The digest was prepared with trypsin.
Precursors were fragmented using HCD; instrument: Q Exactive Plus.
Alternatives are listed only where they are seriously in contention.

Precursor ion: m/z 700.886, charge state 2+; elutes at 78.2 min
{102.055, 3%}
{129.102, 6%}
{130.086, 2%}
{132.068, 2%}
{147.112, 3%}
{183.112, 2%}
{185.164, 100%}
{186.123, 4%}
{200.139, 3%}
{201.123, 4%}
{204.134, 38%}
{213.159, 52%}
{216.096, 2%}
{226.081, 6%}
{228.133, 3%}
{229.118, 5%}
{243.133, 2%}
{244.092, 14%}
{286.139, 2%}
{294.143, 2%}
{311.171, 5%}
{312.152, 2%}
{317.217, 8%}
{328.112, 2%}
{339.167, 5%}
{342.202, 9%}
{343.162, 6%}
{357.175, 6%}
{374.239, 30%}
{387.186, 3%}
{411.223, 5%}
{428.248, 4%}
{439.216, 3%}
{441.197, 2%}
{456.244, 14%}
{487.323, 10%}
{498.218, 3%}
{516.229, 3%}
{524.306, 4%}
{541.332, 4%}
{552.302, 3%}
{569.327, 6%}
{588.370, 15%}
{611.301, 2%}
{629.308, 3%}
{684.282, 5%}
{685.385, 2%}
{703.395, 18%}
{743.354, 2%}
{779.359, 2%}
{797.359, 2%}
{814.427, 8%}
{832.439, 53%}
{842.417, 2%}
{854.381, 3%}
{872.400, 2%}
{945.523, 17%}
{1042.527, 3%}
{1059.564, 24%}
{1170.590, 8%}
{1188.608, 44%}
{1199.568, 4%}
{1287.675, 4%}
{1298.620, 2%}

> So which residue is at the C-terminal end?
K, lysine.

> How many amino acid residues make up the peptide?
It has 13 residues.

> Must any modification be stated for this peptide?
None to report.

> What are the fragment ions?
immonium E (102.055), y1-H2O (129.102), y1-NH3 (130.086), y1 (147.112), a2 (185.164), y2-H2O (186.123), internal NI-CO (200.139), internal VE-CO (201.123), y2 (204.134), b2 (213.159), internal EN-CO (216.096), internal EN-H2O (226.081), internal NI (228.133), internal VE (229.118), internal IE (243.133), internal EN (244.092), y3 (317.217), internal ENI-H2O (339.167), b3 (342.202), internal VEN (343.162), internal ENI (357.175), y4 (374.239), internal DTIG (387.186), a4 (428.248), b4-NH3 (439.216), b4 (456.244), y5 (487.323), a5 (541.332), b5-NH3 (552.302), b5 (569.327), y6 (588.370), y7-H2O (685.385), y7 (703.395), y8-H2O (814.427), y8 (832.439), y9 (945.523), y10 (1059.564), y11-H2O (1170.590), y11 (1188.608), y12 (1287.675)

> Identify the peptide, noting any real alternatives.
LVENIEDTIGIGK - 99%

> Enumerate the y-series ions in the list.
y1, y2, y3, y4, y5, y6, y7, y8, y9, y10, y11 and y12.

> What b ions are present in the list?
b2, b3, b4 and b5.